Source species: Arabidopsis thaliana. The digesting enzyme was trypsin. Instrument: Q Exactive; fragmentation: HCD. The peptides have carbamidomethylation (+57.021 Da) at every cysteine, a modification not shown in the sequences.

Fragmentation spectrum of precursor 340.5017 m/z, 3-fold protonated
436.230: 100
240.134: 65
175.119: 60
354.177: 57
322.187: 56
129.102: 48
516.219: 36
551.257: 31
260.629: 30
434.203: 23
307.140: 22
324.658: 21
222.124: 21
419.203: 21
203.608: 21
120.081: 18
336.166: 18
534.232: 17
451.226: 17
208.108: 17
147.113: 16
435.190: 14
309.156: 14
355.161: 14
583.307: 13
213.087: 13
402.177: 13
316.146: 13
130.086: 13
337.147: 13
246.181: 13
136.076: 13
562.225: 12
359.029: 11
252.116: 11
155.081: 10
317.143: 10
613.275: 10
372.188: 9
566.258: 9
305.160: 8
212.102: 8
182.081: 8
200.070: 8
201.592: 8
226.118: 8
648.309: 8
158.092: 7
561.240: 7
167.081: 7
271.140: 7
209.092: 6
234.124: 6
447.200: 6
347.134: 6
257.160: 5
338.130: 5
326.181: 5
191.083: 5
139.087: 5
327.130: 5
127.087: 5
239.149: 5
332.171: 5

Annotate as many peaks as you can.
ion	m/z
y1	175.119
y2	322.187
y3	436.230
y4	551.257
y5	648.309
y5²⁺	324.658
b3	372.188
y1-NH3	158.092
y2-NH3	305.160
y3-NH3	419.203
y4-NH3	534.232
y5-NH3²⁺	316.146
b2-H2O	240.134
b3-H2O	354.177
b3-NH3	355.161
b4-H2O	451.226
b4-H2O²⁺	226.118
b5-H2O	566.258
int NP	212.102
int PD	213.087
int NPD	327.130
imm. F	120.081

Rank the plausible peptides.
1) EKNPDNFR [99%]

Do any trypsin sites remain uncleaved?
The chain stayed uncut after K2, which makes 1.

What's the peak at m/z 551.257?
m/z 551.257 is labelled y4, which refers to the last 4 residues (DNFR), charge 1+.